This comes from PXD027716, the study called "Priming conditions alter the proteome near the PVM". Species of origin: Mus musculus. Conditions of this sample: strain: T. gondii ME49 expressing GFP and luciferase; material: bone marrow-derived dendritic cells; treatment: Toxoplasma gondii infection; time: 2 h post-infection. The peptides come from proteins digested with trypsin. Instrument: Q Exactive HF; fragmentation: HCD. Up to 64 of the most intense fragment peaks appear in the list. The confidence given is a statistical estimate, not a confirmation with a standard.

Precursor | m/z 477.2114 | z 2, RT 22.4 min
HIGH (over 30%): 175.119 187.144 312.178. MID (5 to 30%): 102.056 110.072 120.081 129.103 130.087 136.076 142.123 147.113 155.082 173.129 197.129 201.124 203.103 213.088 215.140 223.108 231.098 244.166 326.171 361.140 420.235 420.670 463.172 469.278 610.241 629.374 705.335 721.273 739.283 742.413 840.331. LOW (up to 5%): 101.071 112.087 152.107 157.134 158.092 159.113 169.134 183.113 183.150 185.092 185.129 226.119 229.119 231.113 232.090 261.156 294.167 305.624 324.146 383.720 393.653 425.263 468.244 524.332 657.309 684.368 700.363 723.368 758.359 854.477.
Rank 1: ITEFC(+47.98)HR
ID confidence: 90%
Calculated monoisotopic mass: 952.4073 Da; Intensity explained: 65%; Bonds covered: 6 of 6; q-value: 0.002; Protein: Protein disulfide-isomerase (P4hb, P09103); Protein positions: 341-347; Organism: Mus musculus; Neutral mass: 952.408 Da; Residues the ladder does not order: none
Labelled peaks: 102.06 immonium E; 110.07 immonium H; 112.09 immonium R-NH3; 120.08 immonium F; 158.09 y1-NH3+; 175.12 y1+; 187.14 a2+; 197.13 b2-H2O+; 203.10 internal TE-CO; 213.09 internal TE-H2O; 215.14 b2+; 231.10 internal TE; 294.17 y2-H2O+; 305.62 y4++; 312.18 y2+; 326.17 b3-H2O+; 361.14 y5-H2O++; 420.67 y6++; 463.17 y3+; 610.24 y4+; 721.27 y5-H2O+; 739.28 y5+; 840.33 y6+